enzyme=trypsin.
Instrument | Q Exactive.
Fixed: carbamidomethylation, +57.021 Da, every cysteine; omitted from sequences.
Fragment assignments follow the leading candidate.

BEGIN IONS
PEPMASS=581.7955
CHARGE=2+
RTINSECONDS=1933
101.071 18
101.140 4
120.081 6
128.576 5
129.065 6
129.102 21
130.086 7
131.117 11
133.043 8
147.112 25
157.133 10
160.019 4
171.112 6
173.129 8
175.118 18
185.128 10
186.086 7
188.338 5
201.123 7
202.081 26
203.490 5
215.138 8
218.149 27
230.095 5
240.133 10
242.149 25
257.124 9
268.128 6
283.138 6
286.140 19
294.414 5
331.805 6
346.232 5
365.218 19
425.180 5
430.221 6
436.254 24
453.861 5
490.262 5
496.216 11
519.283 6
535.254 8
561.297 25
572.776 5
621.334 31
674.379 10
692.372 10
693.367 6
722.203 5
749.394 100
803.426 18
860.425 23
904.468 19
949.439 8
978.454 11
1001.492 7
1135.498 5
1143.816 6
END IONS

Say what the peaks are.
y8 (749.394), y6 (621.334), y2 (218.149), y1 (147.112), internal-LQ (242.149), y4 (436.254), y9-NH3 (860.425), y1-H2O (129.102), y3 (365.218), b3 (286.140), Imm-Q (101.071), y7 (692.372), internal-QGA (257.124), y1-NH3 (130.086), y2-NH3 (201.123), internal-QG (186.086), Imm-F (120.081), b3-H2O (268.128), internal-GA (129.065)

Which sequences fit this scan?
- GDLQGAGQAFAK - 99%